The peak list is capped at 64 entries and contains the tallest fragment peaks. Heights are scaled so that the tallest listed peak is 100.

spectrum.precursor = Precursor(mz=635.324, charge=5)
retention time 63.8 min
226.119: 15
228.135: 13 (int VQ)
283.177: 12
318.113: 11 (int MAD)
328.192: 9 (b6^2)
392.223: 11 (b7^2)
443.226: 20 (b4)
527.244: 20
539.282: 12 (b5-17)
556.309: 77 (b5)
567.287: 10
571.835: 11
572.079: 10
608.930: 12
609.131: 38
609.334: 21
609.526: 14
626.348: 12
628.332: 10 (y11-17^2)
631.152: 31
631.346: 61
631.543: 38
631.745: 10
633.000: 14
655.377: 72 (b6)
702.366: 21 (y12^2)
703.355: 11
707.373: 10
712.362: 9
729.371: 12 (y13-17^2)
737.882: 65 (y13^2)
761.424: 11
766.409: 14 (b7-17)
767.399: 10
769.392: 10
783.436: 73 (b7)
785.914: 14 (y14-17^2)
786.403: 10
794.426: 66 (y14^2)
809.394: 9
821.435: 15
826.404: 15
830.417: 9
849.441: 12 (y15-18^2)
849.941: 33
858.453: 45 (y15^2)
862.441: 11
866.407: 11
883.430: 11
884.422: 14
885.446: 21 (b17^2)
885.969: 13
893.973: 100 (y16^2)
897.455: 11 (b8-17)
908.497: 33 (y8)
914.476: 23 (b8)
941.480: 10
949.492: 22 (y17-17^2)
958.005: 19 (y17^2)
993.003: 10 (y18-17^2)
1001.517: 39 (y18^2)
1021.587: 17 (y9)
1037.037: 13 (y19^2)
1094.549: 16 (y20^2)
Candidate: KENALVQMADASQAQLAMNHLSGQRLYGK
Confidence: very strong, 99%
Calculated mass: 3171.5917 Da; Bond coverage: 16 of 28; Protein: Polypyrimidine tract-binding protein 3 (Ptbp3, Q8BHD7); Organism: Mus musculus; Observed mass: 3171.584 Da

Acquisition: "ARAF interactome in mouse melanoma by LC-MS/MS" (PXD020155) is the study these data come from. The sample analysed here came from Mus musculus. Sample details: strain: NRAS-mutated mouse melanoma cells; material: cultured melanoma cells; medium: HAM F-12 with 10% fetal bovine serum; extract: anti-ARAF immunoprecipitation, on-bead tryptic digest. Digested with trypsin. Tandem mass spectra were obtained on Q Exactive HF-X by means of HCD fragmentation.